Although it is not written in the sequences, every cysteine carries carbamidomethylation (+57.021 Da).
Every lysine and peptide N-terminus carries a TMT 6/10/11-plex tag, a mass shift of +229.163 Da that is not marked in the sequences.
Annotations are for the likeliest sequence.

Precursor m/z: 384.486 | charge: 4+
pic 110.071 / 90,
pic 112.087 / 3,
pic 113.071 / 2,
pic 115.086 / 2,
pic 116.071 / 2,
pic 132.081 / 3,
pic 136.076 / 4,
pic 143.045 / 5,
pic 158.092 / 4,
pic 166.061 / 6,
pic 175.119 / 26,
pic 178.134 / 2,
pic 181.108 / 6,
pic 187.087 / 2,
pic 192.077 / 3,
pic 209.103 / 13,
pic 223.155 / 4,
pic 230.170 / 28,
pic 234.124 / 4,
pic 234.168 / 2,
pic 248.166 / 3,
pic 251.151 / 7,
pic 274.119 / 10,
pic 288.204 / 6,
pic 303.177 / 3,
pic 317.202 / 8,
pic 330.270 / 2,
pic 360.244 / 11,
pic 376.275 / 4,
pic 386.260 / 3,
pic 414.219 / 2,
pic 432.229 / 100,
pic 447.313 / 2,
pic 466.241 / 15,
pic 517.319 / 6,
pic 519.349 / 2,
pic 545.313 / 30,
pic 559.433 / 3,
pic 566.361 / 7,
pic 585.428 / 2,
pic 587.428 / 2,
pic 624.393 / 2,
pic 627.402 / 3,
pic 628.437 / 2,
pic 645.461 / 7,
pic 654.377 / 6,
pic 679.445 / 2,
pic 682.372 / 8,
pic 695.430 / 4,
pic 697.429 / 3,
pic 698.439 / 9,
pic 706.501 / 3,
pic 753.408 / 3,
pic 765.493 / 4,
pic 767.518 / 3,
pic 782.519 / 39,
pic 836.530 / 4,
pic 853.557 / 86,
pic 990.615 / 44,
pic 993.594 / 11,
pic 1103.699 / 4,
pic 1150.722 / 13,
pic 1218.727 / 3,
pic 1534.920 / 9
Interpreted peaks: {"376.275": "y1", "782.519": "y4", "853.557": "y5", "1103.699": "y7", "1218.727": "y8", "317.202": "b1", "432.229": "b2", "682.372": "b4", "753.408": "b5", "765.493": "y4-NH3", "836.530": "y5-NH3", "414.219": "b2-H2O", "654.377": "a4", "1534.920": "p", "223.155": "int(HL-CO)", "251.151": "int(HL)", "110.071": "imm. H", "112.087": "imm. R-NH3", "230.170": "whole tag"}
Ranking:
1. SDHLALHRK | 65%
2. SDLHALHRK | 30%
Observed mass: 1533.915 Da

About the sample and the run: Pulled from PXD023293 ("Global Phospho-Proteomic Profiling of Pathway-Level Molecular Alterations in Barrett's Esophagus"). The sample material stems from Homo sapiens. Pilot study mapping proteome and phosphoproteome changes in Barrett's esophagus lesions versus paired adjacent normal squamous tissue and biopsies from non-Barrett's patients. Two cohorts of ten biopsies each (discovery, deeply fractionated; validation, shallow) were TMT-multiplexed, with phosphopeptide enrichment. The sample: material: esophageal biopsy; multiplexed: Barrett's esophagus, paired adjacent normal and non-Barrett's control biopsies. Proteolysis: trypsin. Data were collected on Q Exactive HF-X. Multiply charged fragments may be listed at their singly charged m/z, since the data were charge-deconvoluted.